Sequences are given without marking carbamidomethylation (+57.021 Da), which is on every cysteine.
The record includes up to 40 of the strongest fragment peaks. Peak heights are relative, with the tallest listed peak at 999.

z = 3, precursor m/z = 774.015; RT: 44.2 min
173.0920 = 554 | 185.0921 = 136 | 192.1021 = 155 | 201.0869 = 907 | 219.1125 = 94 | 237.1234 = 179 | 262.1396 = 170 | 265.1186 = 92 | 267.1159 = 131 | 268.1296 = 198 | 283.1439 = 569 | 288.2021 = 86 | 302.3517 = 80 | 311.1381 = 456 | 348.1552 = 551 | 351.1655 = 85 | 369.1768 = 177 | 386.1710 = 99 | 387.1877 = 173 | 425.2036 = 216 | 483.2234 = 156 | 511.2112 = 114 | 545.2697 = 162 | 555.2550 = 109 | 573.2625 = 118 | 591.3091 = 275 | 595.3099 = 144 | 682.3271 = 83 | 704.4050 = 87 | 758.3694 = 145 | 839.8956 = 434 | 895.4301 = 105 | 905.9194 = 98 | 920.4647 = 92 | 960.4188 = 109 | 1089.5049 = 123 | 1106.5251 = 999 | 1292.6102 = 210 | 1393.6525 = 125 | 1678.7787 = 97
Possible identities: {"AEFYMPSTTWPNHYGIYDK": "99%"}
Modifications: none | Share of listed intensity explained: 71% | Observed mass: 2319.023 Da | Order taken from the database: A1-E2, Y4-M5, P6-T8, P11-N12, G15-I16, D18-K19
Explained peaks: {"173.0920": "a2", "185.0921": "internal-PS", "201.0869": "b2", "262.1396": "y2", "283.1439": "internal-FY-CO", "311.1381": "internal-FY", "348.1552": "b3", "387.1877": "internal-PSTT", "425.2036": "y3", "573.2625": "internal-PSTTW", "595.3099": "y5", "682.3271": "internal-PNHYGI", "758.3694": "y6", "839.8956": "y14²⁺", "895.4301": "y7", "1089.5049": "y9-NH3", "1106.5251": "y9", "1292.6102": "y10", "1393.6525": "y11", "1678.7787": "y14"}

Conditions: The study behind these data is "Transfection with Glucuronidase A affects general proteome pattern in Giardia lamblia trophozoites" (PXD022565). The sample originates from Giardia duodenalis assemblage B. Experimental condition: strain: WBC6; material: trophozoites; genotype: wild type (untransfected); medium: modified TYI-S-33. The sample was digested using trypsin. Acquired on Q Exactive HF with HCD.